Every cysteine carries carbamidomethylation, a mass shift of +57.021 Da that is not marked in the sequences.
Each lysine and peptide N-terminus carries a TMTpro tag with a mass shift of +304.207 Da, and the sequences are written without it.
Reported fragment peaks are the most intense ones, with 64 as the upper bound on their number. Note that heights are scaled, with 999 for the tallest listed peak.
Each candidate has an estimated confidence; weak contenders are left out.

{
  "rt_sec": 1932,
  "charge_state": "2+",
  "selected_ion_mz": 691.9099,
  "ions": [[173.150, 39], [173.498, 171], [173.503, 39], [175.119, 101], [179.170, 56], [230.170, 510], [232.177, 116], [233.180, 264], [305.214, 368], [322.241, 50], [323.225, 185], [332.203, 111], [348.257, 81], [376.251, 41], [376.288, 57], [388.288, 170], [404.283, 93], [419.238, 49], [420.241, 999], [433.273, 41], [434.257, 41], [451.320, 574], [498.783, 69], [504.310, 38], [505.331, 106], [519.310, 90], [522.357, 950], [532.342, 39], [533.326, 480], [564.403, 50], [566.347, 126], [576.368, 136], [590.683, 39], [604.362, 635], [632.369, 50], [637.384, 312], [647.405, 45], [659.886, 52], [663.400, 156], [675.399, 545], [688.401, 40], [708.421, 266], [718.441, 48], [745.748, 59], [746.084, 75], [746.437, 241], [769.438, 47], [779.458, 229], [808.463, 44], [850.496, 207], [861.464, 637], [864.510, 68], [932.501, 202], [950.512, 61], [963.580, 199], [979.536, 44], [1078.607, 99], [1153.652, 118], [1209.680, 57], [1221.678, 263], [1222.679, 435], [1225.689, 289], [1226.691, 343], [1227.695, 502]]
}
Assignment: DLAAADAK (almost certain)
Mods: only the fixed ones
Molecular formula: C48[13C]14H105N11[15N]4O19
Calculated monoisotopic mass: 1381.8062 Da
Matched intensity: 57%
From protein: Synaptotagmin-like protein 2 (Sytl2, A0A8I6AM63)
Position in protein: 1875-1882
Order not shown by the fragments: none
Peak labels: tag ion at 305.214; b(1) at 420.241; y(1) at 451.320; a(2) at 505.331; y(2) at 522.357; b(2) at 533.326; a(3) at 576.368; b(3) at 604.362; y(3) at 637.384; a(4) at 647.405; b(4) at 675.399; y(4) at 708.421; a(5) at 718.441; b(5) at 746.437; y(5) at 779.458; y(6) at 850.496; b(6) at 861.464; b(7) at 932.501; y(7) at 963.580

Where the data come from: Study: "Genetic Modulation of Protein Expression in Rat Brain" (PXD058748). The sample comes from Rattus norvegicus. Sample details: material: whole brain. Cleavage enzyme: trypsin. These are HCD spectra acquired on Orbitrap Fusion.